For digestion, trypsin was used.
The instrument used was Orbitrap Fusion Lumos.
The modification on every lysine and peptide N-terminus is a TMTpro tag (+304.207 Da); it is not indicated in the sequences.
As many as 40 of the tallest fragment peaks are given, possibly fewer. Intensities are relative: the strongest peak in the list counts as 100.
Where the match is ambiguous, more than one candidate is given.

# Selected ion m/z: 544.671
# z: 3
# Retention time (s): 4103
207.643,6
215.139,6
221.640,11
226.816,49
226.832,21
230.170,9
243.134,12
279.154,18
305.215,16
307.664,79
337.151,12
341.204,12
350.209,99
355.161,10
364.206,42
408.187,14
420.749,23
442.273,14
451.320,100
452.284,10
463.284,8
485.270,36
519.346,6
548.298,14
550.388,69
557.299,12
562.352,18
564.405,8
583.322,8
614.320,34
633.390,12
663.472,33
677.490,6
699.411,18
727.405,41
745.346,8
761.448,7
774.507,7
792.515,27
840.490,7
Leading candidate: HN[Deamidated]GIIELVK (secure)
Formula: C62[13C]14H128N14[15N]4O20
Theoretical neutral mass: 1630.9903 Da
Matched intensity: 64%
Bond coverage: 8 of 8
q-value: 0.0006
Neutral mass: 1630.991 Da
Peak identities: 215.139 [int(IE-CO)]; 221.640 [b1^2]; 243.134 [int(IE)]; 279.154 [b2^2]; 305.215 [intact tag]; 307.664 [b3^2]; 364.206 [b4^2]; 420.749 [b5^2]; 442.273 [b1]; 451.320 [y1]; 485.270 [b6^2]; 550.388 [y2]; 557.299 [b2]; 614.320 [b3]; 663.472 [y3]; 699.411 [a4]; 727.405 [b4]; 774.507 [y4-H2O]; 792.515 [y4]; 840.490 [b5]